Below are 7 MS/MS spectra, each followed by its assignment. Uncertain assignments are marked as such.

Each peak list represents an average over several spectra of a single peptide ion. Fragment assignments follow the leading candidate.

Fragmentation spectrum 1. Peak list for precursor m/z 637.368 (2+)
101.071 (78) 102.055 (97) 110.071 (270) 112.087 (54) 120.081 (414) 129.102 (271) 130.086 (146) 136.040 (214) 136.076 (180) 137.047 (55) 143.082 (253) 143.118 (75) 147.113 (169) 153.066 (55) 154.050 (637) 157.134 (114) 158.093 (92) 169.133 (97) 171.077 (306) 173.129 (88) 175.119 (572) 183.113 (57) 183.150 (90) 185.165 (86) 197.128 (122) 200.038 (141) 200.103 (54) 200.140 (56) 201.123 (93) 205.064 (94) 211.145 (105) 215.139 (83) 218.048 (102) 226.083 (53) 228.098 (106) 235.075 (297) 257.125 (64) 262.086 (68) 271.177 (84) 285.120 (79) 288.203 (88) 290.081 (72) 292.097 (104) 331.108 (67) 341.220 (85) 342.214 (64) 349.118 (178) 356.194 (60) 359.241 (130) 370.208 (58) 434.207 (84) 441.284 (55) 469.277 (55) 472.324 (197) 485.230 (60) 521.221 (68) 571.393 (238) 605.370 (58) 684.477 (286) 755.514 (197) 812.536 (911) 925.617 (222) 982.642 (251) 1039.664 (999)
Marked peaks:
* 175.119 = y1 +R
* 288.203 = y2 +L
* 359.241 = y3 +A
* 472.324 = y4 +L
* 571.393 = y5 +V
* 684.477 = y6 +L
* 755.514 = y7 +A
* 812.536 = y8 +G
* 925.617 = y9 +L
* 982.642 = y10 +G
* 1039.664 = y11 +G
* 235.075 = b2 +SM(ox)
* 292.097 = b3 +G
* 349.118 = b4 +G
* 158.093 = y1-NH3
* 271.177 = y2-NH3
* 342.214 = y3-NH3
* 171.077 = b2-CH4SO
* 228.098 = b3-CH4SO
* 285.120 = b4-CH4SO
* 331.108 = b4-H2O
* 605.370 = prec-CH4SO++
* 205.064 = int. M(ox)G
* 262.086 = int. M(ox)GG
* 341.220 = int. GALV
* 112.087 = Imm-R-NH3
Peptide matches:
1. SM(ox)GGLGALVLALR (99%)
Bond coverage: 11 of 12
Protein: S-formylglutathione hydrolase FrmB (frmB, P51025)
Location: 145-157
Species: Escherichia coli

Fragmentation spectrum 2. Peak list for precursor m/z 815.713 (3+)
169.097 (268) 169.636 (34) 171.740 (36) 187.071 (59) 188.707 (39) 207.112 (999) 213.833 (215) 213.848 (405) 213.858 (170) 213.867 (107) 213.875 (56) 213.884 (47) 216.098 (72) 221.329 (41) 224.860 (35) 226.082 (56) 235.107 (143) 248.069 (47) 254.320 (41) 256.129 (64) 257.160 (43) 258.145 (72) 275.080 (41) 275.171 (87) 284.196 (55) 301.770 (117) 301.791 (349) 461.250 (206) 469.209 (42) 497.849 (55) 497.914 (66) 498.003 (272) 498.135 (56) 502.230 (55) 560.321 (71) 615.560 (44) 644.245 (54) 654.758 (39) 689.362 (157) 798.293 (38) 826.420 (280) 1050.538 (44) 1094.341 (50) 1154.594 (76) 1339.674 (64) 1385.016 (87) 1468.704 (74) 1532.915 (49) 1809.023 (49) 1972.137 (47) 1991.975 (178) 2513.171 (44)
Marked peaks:
* 275.171 = y2 +QK
* 461.250 = y3 +W
* 560.321 = y4 +V
* 689.362 = y5 +E
* 826.420 = y6 +H
* 1154.594 = y9 +SQL
* 1339.674 = y11 +NA
* 1468.704 = y12 +E
* 235.107 = b2 +SF
* 257.160 = y2-H2O
* 258.145 = y2-NH3
* 1050.538 = y8-NH3
* 207.112 = a2
* 256.129 = int. PAS
* 644.245 = int. PASC(cam)NN
Peptide matches:
1. SFPASC(cam)NNVENASQLHEVWQK (90%)
Bond coverage: 9 of 20
Protein: Uncharacterized protein YfiL (yfiL, P11289)
Location: 89-109
Species: Escherichia coli

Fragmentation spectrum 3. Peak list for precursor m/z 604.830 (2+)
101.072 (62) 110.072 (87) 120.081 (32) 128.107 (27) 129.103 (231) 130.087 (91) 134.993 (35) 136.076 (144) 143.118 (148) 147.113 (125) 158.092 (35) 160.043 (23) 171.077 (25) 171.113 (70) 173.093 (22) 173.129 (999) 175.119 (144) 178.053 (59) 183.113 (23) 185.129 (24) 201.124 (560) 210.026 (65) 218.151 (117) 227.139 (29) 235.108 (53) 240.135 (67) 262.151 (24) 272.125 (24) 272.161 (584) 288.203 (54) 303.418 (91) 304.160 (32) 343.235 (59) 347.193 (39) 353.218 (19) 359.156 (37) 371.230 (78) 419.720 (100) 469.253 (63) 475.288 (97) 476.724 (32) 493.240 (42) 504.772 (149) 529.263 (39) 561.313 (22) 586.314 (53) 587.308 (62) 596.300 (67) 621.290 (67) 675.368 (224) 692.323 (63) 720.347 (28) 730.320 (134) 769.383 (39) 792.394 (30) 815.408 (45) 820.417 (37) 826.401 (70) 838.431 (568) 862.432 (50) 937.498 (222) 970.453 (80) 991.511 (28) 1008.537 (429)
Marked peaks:
* 147.113 = y1 +K
* 218.151 = y2 +A
* 347.193 = y3 +E
* 475.288 = y4 +K
* 675.368 = y6 +AE
* 838.431 = y7 +Y
* 419.720 = y7++
* 937.498 = y8 +V
* 469.253 = y8++
* 1008.537 = y9 +A
* 504.772 = y9++
* 561.313 = y10++ +I
* 201.124 = b2 +SI
* 272.161 = b3 +A
* 371.230 = b4 +V
* 991.511 = b9
* 129.103 = y1-H2O
* 130.087 = y1-NH3
* 820.417 = y7-H2O
* 183.113 = b2-H2O
* 353.218 = b4-H2O
* 173.129 = a2
* 343.235 = a4
* 143.118 = int. AV-CO
* 171.113 = int. AV
* 185.129 = int. IA
* 235.108 = int. YA
* 136.076 = Imm-Y
Peptide matches:
1. SIAVYAEKEAK (99%)
Bond coverage: 9 of 10

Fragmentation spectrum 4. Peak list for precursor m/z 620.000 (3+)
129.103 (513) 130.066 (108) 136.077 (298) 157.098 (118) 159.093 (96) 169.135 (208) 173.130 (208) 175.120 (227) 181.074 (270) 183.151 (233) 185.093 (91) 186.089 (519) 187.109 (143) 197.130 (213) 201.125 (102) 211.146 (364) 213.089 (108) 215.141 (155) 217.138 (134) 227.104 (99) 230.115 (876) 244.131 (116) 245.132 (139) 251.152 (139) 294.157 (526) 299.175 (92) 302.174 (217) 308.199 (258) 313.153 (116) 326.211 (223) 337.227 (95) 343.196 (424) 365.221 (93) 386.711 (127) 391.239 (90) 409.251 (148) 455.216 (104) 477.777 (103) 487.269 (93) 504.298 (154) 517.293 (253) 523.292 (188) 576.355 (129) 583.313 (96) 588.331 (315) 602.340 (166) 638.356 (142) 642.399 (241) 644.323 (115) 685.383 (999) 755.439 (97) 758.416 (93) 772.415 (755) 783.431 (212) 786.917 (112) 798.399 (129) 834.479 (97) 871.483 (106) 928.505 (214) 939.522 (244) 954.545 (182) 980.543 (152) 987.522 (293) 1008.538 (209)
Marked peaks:
* 175.120 = y1 +R
* 517.293 = y4 +GVW
* 588.331 = y5 +A
* 685.383 = y6 +P
* 343.196 = y6++
* 772.415 = y7 +S
* 386.711 = y7++
* 871.483 = y8 +V
* 928.505 = y9 +G
* 201.125 = b2 +SI
* 783.431 = b7
* 987.522 = b9 +FG
* 409.251 = b4-NH3
* 173.130 = a2
* 755.439 = a7
* 244.131 = int. GVS
* 313.153 = int. SPAG
* 455.216 = int. PEVE
* 159.093 = Imm-W
Peptide matches:
1. SIKPEVEFGVSPAGVWR (99%)
Bond coverage: 9 of 16

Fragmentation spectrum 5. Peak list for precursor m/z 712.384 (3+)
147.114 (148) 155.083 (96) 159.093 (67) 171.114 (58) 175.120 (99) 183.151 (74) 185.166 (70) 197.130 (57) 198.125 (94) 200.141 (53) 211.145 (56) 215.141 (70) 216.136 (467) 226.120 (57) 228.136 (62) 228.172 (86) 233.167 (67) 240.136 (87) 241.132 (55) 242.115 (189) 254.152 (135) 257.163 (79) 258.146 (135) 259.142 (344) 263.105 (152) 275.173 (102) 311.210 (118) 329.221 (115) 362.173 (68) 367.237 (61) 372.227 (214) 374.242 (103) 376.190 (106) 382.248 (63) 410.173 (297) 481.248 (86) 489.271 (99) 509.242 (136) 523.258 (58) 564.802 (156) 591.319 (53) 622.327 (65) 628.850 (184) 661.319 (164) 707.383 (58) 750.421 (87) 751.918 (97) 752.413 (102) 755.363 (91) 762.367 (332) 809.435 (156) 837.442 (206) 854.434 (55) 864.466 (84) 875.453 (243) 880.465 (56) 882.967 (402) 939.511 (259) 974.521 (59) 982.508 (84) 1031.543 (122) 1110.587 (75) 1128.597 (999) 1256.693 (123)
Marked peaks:
* 147.114 = y1 +K
* 275.173 = y2 +Q
* 374.242 = y3 +V
* 489.271 = y4 +D
* 661.319 = y6 +GD
* 762.367 = y7 +T
* 875.453 = y8 +I
* 974.521 = y9 +V
* 1031.543 = y10 +G
* 1128.597 = y11 +P
* 564.802 = y11++
* 1256.693 = y12 +K
* 628.850 = y12++
* 751.918 = y14++ +FV
* 809.435 = y15++ +D
* 882.967 = y16++ +F
* 939.511 = y17++ +I
* 258.146 = b2 +(ac)-SK
* 257.163 = y2-H2O
* 1110.587 = y11-H2O
* 240.136 = b2-H2O
* 155.083 = int. PG
* 197.130 = int. IT-H2O
* 200.141 = int. VQ-CO
* 215.141 = int. IT
* 228.136 = int. VQ
* 228.172 = int. VK
* 254.152 = int. PGV
* 263.105 = int. FD
* 362.173 = int. DFV
* 367.237 = int. PGVI
* 376.190 = int. IFD
* 382.248 = int. VKPG
* 410.173 = int. FDF
* 509.242 = int. FDFV
* 523.258 = int. IFDF
* 752.413 = y14++ iso1
Peptide matches:
1. (ac)-SKIFDFVKPGVITGDDVQK (80%)
2. SK(ac)IFDFVKPGVITGDDVQK (15%)
These differ only in where the modification sits.
Protein: Fructose-bisphosphate aldolase class 2 (fbaA, P0AB71)
Location: 2-20
Species: Escherichia coli

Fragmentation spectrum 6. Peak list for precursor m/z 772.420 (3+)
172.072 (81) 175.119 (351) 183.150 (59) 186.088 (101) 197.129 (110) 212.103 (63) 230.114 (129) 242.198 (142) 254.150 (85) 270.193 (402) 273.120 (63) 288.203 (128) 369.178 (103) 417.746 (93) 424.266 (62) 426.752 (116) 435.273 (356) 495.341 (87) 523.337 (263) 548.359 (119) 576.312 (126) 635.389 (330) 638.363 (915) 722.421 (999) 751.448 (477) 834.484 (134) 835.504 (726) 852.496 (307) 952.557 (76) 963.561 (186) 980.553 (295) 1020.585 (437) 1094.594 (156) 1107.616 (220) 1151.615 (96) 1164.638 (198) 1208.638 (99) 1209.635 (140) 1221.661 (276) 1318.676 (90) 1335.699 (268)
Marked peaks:
* 175.119 = y1 +R
* 288.203 = y2 +I
* 435.273 = y3 +F
* 548.359 = y4 +I
* 635.389 = y5 +S
* 722.421 = y6 +S
* 835.504 = y7 +L
* 963.561 = y8 +Q
* 1020.585 = y9 +G
* 1107.616 = y10 +S
* 1164.638 = y11 +G
* 1221.661 = y12 +G
* 1335.699 = y13 +N
* 270.193 = b2 +RL
* 424.266 = b4 +PG
* 523.337 = b5 +V
* 638.363 = b6 +D
* 751.448 = b7 +I
* 852.496 = b8 +T
* 426.752 = b8++
* 980.553 = b9 +Q
* 1094.594 = b10 +N
* 1151.615 = b11 +G
* 576.312 = b11++
* 1208.638 = b12 +G
* 1318.676 = y13-NH3
* 834.484 = b8-H2O
* 417.746 = b8-H2O++
* 242.198 = a2
* 495.341 = a5
* 952.557 = a9
* 172.072 = int. NG
* 186.088 = int. GQ
* 212.103 = int. TQ-H2O
* 230.114 = int. TQ
* 254.150 = int. PGV
* 273.120 = int. SGQ
* 369.178 = int. PGVD
* 1209.635 = b12 iso1
Peptide matches:
1. RLPGVDITQNGGSGQLSSIFIR (99%)
Bond coverage: 19 of 21
Protein: Vitamin B12 transporter BtuB (btuB, P06129)
Location: 68-89
Species: Escherichia coli

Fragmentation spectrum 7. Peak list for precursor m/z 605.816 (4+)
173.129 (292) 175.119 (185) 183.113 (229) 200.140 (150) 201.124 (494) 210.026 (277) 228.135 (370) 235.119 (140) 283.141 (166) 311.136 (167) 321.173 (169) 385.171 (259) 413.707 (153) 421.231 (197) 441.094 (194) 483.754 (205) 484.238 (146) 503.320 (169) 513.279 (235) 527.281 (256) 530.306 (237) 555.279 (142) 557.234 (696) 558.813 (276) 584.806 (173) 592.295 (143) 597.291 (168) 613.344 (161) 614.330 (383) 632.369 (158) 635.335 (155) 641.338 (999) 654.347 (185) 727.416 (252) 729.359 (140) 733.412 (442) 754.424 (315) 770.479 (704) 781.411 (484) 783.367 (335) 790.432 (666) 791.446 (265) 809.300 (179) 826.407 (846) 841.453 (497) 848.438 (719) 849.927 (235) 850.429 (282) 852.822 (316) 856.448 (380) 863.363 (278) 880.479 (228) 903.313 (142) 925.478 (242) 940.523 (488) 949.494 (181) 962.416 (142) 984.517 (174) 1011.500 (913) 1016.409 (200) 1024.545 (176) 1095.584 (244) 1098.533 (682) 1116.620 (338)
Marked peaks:
* 592.295 = y6
* 729.359 = y7 +H
* 826.407 = y8 +P
* 413.707 = y8++
* 925.478 = y9 +V
* 1024.545 = y10 +V
* 1095.584 = y11 +A
* 949.494 = b18-H2O++
Peptide matches:
1. RLEN(deam)QLSPATDVAVVPHSSAAKE (85%)
2. something unlisted (15%)
Bond coverage: 6 of 22
Protein: Lipopolysaccharide assembly protein A (lapA, P0ACV4)
Location: 80-102
Species: Escherichia coli

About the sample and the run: Sample: Escherichia coli. The experiment used HCD for fragmentation.